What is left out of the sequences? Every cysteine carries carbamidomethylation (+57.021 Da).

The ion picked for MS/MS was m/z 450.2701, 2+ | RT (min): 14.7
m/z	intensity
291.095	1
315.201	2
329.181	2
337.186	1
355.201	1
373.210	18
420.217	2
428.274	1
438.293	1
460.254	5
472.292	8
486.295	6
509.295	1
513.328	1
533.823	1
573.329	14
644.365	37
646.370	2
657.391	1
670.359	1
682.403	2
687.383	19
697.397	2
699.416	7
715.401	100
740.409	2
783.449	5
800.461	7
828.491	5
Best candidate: ALAASLPEK [0.90]
Calculated mass: 898.5124 Da; Mass error: +14.7 ppm; Explained intensity: 72%; Backbone bonds with an ion: 6 of 8; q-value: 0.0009; Precursor neutral mass: 898.526 Da
Peak labels: y3 (373.210) | y4 (486.295) | y5 (573.329) | y6 (644.365) | y7 (715.401) | y8 (828.491) | y3-18 (355.201) | y7-18 (697.397)

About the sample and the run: Organism of origin: Phytophthora nicotianae. The study asks which membrane proteins of Phytophthora parasitica zoospores could mediate environmental sensing, and whether they are polarized between flagella and cell body. Flagella and cell bodies were separated by vortexing, enriched for membrane proteins, gel-fractionated into bands and analysed by label-free LC-MS/MS in four biological replicates per fraction. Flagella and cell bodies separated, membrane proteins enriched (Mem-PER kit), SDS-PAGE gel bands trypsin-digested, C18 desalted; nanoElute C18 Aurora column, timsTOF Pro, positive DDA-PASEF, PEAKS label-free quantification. The sample: material: zoospore flagella membrane fraction; time: zoospore stage; medium: V8 liquid medium, then 2% water agar for 7 days, zoospores released in water; extract: membrane-enriched (Mem-PER), SDS-PAGE gel band in-gel tryptic digest. Protein digestion was performed with trypsin. Measured on timsTOF Pro.